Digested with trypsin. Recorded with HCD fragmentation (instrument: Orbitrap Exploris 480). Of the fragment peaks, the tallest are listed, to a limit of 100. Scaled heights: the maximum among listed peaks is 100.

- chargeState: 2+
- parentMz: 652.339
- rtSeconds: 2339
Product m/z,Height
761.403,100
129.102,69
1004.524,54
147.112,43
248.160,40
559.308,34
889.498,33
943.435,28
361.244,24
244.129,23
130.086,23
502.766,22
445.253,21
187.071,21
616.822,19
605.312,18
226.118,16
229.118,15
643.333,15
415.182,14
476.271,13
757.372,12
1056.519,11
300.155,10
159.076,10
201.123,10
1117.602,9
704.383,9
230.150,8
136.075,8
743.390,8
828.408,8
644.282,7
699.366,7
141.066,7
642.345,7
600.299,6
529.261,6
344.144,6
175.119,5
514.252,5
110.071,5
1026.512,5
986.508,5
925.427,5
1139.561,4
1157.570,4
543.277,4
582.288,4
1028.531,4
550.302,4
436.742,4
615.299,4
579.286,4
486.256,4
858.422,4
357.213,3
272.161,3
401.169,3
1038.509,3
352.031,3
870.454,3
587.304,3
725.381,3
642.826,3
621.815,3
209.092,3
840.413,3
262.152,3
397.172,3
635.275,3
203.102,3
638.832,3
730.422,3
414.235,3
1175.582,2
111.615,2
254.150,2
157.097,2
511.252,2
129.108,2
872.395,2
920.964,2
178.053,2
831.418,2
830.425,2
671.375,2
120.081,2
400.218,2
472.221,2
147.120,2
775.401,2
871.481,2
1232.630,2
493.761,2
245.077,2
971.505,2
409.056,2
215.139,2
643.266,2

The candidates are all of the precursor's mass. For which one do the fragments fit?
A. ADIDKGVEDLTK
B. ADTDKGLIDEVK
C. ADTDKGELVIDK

A, sequence ADIDKGVEDLTK. For the b and y ions, the match counts are 27 for A, 8 for B and 8 for C.

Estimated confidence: 99%
Matched peaks: 147.112 [y1], 248.160 [y2], 361.244 [y3], 476.271 [y4], 605.312 [y5], 704.383 [y6], 761.403 [y7], 889.498 [y8], 445.253 [y8^2], 1004.524 [y9], 502.766 [y9^2], 1117.602 [y10], 559.308 [y10^2], 1232.630 [y11], 616.822 [y11^2], 187.071 [b2], 300.155 [b3], 415.182 [b4], 543.277 [b5], 600.299 [b6], 699.366 [b7], 828.408 [b8], 943.435 [b9], 472.221 [b9^2], 1056.519 [b10], 1157.570 [b11], 579.286 [b11^2], 129.102 [y1-H2O], 130.086 [y1-NH3], 230.150 [y2-H2O], 587.304 [y5-H2O], 743.390 [y7-H2O], 871.481 [y8-H2O], 436.742 [y8-NH3^2], 986.508 [y9-H2O], 493.761 [y9-H2O^2], 550.302 [y10-H2O^2], 397.172 [b4-H2O], 582.288 [b6-H2O], 925.427 [b9-H2O], 1038.509 [b10-H2O], 1139.561 [b11-H2O], 159.076 [a2], 272.161 [a3], 671.375 [a7], 1028.531 [a10], 643.333 [p-H2O^2], 157.097 [GV internal], 201.123 [DI-CO internal], 215.139 [LT internal], 229.118 [DI internal], 244.129 [DK internal], 245.077 [ED internal], 344.144 [DID internal], 357.213 [IDK internal], 400.218 [DKGV internal], 401.169 [GVED internal], 414.235 [IDKG internal]